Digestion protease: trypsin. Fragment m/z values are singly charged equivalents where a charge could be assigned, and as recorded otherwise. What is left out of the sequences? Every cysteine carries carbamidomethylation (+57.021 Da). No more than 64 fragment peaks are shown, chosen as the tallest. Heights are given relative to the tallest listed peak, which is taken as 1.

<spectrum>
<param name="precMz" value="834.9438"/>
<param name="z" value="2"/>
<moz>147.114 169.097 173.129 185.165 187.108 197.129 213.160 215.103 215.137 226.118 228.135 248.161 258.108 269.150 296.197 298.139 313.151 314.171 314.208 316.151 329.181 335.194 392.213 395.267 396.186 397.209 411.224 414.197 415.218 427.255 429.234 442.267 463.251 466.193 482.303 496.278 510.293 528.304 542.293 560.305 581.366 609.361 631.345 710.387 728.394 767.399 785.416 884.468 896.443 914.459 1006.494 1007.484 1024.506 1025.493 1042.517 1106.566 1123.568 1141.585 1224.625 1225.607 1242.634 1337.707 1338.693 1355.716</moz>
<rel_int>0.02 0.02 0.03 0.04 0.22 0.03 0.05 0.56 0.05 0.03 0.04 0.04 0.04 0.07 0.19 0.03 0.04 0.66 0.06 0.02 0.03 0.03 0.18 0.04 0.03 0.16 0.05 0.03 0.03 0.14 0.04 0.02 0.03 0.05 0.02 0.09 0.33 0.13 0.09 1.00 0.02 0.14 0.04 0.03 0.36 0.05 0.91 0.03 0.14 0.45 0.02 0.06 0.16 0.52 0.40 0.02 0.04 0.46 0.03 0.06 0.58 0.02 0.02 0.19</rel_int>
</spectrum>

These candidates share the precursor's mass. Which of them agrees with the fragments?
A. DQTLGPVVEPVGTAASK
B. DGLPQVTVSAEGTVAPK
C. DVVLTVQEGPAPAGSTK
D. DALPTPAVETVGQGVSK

DVVLTVQEGPAPAGSTK, candidate C.

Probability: 99%
Labelled peaks:
147.114	y1
169.097	int. PA
185.165	int. VL-28
187.108	a2
197.129	int. LT-18
213.160	int. VL
215.103	b2
215.137	int. LT
226.118	int. GPA
228.135	int. VQ
248.161	y2
258.108	int. QE
296.197	int. VLT-18
313.151	int. PAGS
314.171	b3
314.208	int. VLT
329.181	int. TVQ
335.194	y3
392.213	y4
414.197	int. VQEG
427.255	b4
442.267	int. LTVQ
463.251	y5
510.293	b5-18
528.304	b5
542.293	y6-18
560.305	y6
609.361	b6-18
631.345	y7
710.387	y8-18
728.394	y8
767.399	y9-18
785.416	y9
884.468	b8
896.443	y10-18
914.459	y10
1024.506	y11-18
1025.493	y11-17
1042.517	y11
1123.568	y12-18
1141.585	y12
1224.625	y13-18
1225.607	y13-17
1242.634	y13
1337.707	y14-18
1338.693	y14-17
1355.716	y14